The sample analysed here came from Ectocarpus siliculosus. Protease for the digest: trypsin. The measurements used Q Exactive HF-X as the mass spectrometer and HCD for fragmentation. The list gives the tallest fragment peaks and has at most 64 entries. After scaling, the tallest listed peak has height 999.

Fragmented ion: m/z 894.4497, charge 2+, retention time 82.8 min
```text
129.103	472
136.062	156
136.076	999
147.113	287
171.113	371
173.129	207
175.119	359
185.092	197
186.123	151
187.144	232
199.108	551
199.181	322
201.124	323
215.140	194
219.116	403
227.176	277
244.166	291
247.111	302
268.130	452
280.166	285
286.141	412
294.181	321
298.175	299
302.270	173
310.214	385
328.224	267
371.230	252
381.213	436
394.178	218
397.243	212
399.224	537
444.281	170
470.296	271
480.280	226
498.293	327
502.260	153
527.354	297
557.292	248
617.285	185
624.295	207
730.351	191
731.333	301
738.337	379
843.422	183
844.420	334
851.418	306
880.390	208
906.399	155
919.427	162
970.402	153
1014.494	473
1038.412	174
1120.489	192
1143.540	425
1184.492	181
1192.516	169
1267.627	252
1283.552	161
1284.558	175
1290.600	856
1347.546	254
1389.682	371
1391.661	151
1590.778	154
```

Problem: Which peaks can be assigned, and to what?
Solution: 147.113 is y1, 294.181 is y2, 624.295 is y5, 738.337 is y6, 851.418 is y7, 1014.494 is y8, 1143.540 is y9, 1290.600 is y10, 1389.682 is y11, 199.108 is b2, 286.141 is b3, 399.224 is b4, 498.293 is b5, 129.103 is y1-H2O, 268.130 is b3-H2O, 381.213 is b4-H2O, 480.280 is b5-H2O, 171.113 is a2, 371.230 is a4, 470.296 is a5, 173.129 is int(SL-CO), 185.092 is int(PS), 201.124 is int(SL), 280.166 is int(PSL-H2O), 298.175 is int(PSL), 397.243 is int(PSLV), 136.076 is imm Y

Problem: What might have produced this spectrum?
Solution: TPSLVFEYINNTDFK, confident